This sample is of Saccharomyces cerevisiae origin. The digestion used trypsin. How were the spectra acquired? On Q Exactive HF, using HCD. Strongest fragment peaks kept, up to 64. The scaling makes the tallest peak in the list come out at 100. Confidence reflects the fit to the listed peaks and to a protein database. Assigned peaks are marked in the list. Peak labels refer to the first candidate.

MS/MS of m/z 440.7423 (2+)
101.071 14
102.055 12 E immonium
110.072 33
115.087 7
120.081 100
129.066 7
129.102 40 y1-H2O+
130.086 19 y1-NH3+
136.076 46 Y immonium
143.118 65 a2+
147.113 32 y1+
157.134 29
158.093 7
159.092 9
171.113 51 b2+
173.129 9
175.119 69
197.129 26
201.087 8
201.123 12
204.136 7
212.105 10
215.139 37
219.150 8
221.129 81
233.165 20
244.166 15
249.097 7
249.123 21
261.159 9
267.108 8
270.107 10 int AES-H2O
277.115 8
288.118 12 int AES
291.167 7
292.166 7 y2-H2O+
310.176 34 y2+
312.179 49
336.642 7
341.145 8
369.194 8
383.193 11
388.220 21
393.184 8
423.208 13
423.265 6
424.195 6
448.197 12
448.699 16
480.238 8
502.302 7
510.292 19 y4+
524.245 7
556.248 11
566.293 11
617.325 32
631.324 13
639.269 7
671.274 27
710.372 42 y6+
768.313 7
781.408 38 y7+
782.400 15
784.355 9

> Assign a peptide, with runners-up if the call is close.
VAAESLYK
Certainty: 0.99

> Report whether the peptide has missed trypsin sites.
The peptide contains none.

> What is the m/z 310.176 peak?
m/z: 310.176 | Ion: y2+ | Description: the last 2 residues (YK), charge 1+